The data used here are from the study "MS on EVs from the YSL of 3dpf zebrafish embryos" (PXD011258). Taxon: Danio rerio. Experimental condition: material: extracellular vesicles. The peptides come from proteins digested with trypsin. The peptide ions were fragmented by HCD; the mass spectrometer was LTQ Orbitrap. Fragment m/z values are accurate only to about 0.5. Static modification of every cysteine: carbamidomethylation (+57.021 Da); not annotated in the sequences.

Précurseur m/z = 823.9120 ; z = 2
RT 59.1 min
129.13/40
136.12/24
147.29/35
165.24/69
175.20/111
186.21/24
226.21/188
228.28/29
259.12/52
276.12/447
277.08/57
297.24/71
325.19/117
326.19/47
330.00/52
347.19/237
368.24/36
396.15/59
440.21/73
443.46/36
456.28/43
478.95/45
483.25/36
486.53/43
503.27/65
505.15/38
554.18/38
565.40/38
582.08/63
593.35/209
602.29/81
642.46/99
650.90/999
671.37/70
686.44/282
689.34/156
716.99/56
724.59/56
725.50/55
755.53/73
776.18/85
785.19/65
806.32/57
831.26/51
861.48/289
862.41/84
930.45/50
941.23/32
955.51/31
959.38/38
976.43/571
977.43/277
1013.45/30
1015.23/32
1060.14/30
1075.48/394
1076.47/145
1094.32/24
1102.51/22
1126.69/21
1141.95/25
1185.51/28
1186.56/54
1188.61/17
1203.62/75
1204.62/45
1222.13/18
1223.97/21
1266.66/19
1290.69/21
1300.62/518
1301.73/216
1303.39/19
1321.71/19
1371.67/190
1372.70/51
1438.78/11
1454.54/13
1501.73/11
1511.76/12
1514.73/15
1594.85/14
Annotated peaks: y1 175.20; b2-NH3 259.12; b2 276.12; b3-NH3 330.00; b3 347.19; y4 503.27; b5-H2O 554.18; y11-H2O²⁺ 593.35; y5 or y11²⁺ 602.29; y12²⁺ 650.90; y13²⁺ 686.44; y6 689.34; y8 861.48; y8 13C 862.41; a9 930.45; y9-NH3 959.38; y9 976.43; y9 13C 977.43; y10 1075.48; y10 13C 1076.47; y11-H2O 1185.51; y11-NH3 1186.56; y11 1203.62; y11 13C 1204.62; y12 1300.62; y12 13C 1301.73; y13 1371.67; y13 13C 1372.70
Possible identities:
- FQAPQVN(+0.98)GDSVQTVR, good, 95%
Modified residues: deamidation on N7
Theoretical neutral mass: 1645.8060 Da
Error: +2.1 ppm
Share of listed intensity explained: 71%
Cleavages seen: 9 of 14
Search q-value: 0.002